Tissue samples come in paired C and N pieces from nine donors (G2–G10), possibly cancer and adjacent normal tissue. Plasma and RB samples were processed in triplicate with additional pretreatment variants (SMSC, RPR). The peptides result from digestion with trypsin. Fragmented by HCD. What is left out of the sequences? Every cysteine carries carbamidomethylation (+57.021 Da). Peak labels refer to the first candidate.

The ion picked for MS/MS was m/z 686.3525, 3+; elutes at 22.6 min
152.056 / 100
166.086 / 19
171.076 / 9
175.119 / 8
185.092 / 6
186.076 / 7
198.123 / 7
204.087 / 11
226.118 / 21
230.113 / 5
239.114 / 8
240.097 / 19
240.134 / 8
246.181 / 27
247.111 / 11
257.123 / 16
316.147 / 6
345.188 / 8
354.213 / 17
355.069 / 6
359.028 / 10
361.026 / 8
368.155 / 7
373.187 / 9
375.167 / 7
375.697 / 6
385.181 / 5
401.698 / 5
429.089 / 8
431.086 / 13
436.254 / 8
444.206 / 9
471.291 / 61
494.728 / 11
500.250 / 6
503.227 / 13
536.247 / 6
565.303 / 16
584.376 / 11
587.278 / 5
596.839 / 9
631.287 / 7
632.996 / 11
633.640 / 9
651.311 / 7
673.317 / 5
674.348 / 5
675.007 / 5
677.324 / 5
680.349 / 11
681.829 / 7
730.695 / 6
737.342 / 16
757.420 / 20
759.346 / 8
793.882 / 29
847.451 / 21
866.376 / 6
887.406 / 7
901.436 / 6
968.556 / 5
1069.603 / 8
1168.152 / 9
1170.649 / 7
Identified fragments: y_2 = 246.18 | b_2 = 247.11 | int(PQK) = 354.21 | b_3 = 375.17 | int(QQQ) = 385.18 | y_4 = 471.29 | b_4 = 503.23 | y_5 = 584.38 | b_5 = 631.29 | precursor-H2O+++ = 680.35 | b_6 = 759.35 | b_7 = 887.41 | y_8 = 968.56 | y_9 = 1069.60 | y_10 = 1170.65
Sequences that fit: {"VM(+15.99)QQQQQTTQQQLPQKV": "confident, 99%"}
Explained intensity: 27%; Cleavages seen: 11 of 16; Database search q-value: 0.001; Precursor neutral mass: 2056.036 Da; Termini: one end was not made by the enzyme; Order not shown by the fragments: V1-M2, P14-Q15, K16-V17